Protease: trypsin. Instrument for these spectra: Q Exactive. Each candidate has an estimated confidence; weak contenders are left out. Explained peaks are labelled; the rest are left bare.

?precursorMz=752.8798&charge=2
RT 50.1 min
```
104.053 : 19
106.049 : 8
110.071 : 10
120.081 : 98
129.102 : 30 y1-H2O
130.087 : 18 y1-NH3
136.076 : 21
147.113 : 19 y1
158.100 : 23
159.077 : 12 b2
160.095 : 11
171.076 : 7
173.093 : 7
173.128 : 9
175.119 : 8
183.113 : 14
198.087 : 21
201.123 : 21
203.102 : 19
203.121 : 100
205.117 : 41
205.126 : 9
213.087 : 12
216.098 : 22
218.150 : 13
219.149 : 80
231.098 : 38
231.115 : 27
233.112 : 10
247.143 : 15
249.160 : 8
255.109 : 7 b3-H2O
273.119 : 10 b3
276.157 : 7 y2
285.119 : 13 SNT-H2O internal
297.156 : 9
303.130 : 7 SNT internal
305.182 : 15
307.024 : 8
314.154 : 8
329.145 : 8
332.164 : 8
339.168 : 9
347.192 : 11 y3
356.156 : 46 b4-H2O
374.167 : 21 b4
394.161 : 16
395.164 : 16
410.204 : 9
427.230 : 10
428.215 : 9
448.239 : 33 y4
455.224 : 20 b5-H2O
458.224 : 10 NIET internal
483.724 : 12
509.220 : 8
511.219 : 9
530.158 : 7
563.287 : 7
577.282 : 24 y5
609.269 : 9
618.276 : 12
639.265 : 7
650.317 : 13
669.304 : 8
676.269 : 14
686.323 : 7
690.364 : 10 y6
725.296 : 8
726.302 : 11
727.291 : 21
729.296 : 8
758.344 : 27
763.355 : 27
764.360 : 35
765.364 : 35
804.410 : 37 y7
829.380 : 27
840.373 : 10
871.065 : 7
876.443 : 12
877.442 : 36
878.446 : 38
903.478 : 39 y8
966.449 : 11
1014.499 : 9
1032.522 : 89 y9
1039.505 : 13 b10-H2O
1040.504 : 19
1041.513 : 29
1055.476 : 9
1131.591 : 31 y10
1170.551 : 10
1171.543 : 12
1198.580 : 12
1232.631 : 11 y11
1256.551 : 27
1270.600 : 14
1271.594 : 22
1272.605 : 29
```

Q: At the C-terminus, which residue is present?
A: That is lysine (K).

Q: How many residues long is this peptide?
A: Peptide length = 14 residues.

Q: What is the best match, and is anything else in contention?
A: ASNTVEVNIETAEK - 0.99

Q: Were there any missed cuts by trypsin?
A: None.